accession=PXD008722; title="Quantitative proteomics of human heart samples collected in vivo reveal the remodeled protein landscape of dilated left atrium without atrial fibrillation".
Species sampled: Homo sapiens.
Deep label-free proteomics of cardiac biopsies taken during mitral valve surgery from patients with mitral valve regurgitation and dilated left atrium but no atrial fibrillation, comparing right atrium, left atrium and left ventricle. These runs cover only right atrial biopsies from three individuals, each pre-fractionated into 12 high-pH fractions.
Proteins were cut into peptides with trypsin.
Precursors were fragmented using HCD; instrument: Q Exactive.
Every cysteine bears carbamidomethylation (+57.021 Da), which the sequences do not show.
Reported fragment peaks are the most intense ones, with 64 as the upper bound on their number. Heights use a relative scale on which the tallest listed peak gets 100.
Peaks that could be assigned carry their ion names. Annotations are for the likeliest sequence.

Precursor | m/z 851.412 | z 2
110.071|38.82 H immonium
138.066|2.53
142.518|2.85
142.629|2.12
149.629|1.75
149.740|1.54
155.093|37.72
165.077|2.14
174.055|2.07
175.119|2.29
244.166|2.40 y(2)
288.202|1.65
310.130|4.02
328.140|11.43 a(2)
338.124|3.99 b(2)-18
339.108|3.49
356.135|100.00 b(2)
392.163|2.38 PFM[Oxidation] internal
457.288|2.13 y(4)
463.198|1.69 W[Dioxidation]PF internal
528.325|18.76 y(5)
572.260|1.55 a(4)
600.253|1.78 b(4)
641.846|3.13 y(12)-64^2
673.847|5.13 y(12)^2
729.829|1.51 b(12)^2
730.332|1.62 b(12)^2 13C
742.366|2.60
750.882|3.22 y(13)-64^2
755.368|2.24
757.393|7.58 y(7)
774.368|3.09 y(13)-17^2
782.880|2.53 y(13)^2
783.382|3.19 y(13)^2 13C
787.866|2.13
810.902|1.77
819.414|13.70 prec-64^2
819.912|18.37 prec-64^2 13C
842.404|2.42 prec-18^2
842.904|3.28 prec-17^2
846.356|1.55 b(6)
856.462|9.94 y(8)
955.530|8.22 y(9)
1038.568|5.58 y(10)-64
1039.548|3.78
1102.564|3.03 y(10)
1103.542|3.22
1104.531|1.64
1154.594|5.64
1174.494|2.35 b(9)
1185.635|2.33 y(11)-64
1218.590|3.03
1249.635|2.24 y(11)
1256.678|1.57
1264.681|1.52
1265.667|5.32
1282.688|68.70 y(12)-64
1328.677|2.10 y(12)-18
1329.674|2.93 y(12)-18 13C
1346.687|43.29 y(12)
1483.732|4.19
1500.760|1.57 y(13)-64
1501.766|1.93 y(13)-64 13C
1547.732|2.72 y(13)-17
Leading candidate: HW[Dioxidation]PFM[Oxidation]VVNDAGRPK, 90%
Mods: dioxidation on W2 and oxidation on M5
Molecular formula: C76H112N22O21S
Calculated mass: 1700.8093 Da
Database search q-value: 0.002
Protein's organism: Homo sapiens
Observed mass: 1700.809 Da